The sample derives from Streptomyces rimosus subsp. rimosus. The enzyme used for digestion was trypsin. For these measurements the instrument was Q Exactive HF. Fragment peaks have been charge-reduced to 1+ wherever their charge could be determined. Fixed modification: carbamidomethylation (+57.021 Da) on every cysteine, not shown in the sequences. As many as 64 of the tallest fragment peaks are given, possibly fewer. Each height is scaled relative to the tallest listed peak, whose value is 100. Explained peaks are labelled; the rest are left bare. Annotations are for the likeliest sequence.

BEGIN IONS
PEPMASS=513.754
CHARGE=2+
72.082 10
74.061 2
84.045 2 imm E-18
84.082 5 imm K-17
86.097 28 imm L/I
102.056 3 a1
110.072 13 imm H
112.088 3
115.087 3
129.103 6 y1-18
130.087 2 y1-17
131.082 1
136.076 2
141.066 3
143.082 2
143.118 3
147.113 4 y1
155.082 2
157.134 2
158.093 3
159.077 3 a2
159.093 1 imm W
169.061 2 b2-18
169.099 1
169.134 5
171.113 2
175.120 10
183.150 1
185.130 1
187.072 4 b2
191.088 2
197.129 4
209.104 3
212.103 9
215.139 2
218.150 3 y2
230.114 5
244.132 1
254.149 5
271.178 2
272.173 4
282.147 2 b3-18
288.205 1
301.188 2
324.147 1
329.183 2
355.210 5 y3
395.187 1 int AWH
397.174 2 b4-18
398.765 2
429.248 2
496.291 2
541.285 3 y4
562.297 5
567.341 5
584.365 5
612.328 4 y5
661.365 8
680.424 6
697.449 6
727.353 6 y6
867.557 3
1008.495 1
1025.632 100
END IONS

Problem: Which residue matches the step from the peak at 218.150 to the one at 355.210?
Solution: The spacing of 137.060 matches histidine (H), whose residue mass is 137.059.

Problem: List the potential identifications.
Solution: EGLDAWHAK
Estimated probability: 99%